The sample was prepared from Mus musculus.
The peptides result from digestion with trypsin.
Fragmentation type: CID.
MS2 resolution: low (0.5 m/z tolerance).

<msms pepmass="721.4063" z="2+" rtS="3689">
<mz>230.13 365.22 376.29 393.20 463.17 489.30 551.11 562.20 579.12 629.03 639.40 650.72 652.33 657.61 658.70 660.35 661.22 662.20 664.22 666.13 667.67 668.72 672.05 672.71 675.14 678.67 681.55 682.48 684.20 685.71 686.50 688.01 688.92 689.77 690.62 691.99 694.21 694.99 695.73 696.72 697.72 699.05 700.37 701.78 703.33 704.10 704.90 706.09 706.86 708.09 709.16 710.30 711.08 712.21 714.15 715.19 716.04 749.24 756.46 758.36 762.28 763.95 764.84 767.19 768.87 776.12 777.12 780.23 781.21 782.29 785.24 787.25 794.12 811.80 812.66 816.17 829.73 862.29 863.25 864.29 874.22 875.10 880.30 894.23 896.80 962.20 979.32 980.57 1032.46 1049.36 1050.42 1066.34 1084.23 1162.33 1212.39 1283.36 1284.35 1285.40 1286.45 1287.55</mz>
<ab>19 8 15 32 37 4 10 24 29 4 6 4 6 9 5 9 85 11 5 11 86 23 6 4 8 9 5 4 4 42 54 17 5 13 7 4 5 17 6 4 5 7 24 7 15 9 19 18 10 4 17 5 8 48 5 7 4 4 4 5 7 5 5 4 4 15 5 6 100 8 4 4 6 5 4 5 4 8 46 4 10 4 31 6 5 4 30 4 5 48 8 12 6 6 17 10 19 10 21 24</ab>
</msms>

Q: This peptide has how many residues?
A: 8 residues.

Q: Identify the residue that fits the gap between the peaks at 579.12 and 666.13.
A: Gap 87.01: serine (S), residue mass 87.03.

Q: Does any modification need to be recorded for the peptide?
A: Yes. Modification list: a TMT 6/10/11-plex tag on the N-terminus and a TMT 6/10/11-plex tag on K8.

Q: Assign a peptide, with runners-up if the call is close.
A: [+229.1629]-YWSDVVSK[+229.1629]
Match confidence: confident

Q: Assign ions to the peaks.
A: 376.29 -> y1 | 393.20 -> b1 | 463.17 -> y2 | 551.11 -> a2 | 562.20 -> y3 | 579.12 -> b2 | 661.22 -> y4 | 662.20 -> y4 M+1 | 666.13 -> b3 | 712.21 -> prec-H2O^2 | 758.36 -> y5-H2O | 781.21 -> b4 | 782.29 -> b4 M+1 | 862.29 -> b5-H2O | 863.25 -> y6 | 864.29 -> y6 M+1 | 880.30 -> b5 | 979.32 -> b6 | 1032.46 -> y7-NH3 | 1049.36 -> y7 | 1050.42 -> y7 M+1 | 1066.34 -> b7

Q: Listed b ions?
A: b1, b2, b3, b4, b5, b6 and b7.

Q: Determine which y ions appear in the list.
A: y1, y2, y3, y4, y6 and y7.

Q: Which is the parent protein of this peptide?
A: Testis-expressed protein 2 (Tex2, Q6ZPJ0), residues 841 to 848.